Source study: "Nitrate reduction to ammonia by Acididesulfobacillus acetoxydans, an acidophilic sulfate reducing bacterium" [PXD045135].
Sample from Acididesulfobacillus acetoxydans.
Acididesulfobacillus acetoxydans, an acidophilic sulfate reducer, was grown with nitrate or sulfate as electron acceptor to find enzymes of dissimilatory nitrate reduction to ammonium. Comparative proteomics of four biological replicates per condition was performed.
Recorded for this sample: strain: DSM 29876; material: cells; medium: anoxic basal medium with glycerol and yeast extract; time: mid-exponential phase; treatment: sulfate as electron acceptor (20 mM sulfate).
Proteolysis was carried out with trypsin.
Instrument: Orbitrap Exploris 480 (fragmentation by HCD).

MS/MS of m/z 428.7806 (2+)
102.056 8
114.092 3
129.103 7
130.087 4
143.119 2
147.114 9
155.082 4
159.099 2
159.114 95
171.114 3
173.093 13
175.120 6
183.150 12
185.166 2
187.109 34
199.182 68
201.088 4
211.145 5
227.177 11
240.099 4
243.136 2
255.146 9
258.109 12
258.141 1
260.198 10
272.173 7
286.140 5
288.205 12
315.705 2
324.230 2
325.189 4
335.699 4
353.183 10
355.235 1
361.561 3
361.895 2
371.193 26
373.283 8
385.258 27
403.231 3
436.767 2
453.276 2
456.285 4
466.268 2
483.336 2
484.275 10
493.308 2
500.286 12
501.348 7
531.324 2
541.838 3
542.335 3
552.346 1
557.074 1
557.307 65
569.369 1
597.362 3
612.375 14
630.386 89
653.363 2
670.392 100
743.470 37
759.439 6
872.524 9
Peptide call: LIEQLIK
How sure: confident, 99%
Mods: none
Calculated mass: 855.5430 Da
Mass error: +4.3 ppm
Source protein: ATP-dependent RNA helicase CshA (DEACI_0370, A0A8S0Y3W4)
Taxon: Acididesulfobacillus acetoxydans
Observed mass: 855.547 Da
Residues the ladder does not order: E3-Q4
Marked peaks:
102.056 8 Imm-E
114.092 3 unassigned
129.103 7 y1-H2O
130.087 4 y1-NH3
143.119 2 unassigned
147.114 9 y1
155.082 4 unassigned
159.099 2 unassigned
159.114 95 unassigned
171.114 3 unassigned
173.093 13 unassigned
175.120 6 unassigned
183.150 12 unassigned
185.166 2 unassigned
187.109 34 unassigned
199.182 68 a2
201.088 4 unassigned
211.145 5 unassigned
227.177 11 b2
240.099 4 unassigned
243.136 2 unassigned
255.146 9 unassigned
258.109 12 unassigned
258.141 1 unassigned
260.198 10 y2
272.173 7 unassigned
286.140 5 unassigned
288.205 12 unassigned
315.705 2 unassigned
324.230 2 unassigned
325.189 4 unassigned
335.699 4 unassigned
353.183 10 internal IEQ-H2O
355.235 1 internal QLI
361.561 3 unassigned
361.895 2 unassigned
371.193 26 internal IEQ
373.283 8 y3
385.258 27 unassigned
403.231 3 unassigned
436.767 2 unassigned
453.276 2 unassigned
456.285 4 a4
466.268 2 b4-H2O
483.336 2 unassigned
484.275 10 b4
493.308 2 unassigned
500.286 12 unassigned
501.348 7 unassigned
531.324 2 unassigned
541.838 3 unassigned
542.335 3 unassigned
552.346 1 unassigned
557.074 1 unassigned
557.307 65 unassigned
569.369 1 a5
597.362 3 b5
612.375 14 y5-H2O
630.386 89 y5
653.363 2 unassigned
670.392 100 unassigned
743.470 37 y6
759.439 6 unassigned
872.524 9 unassigned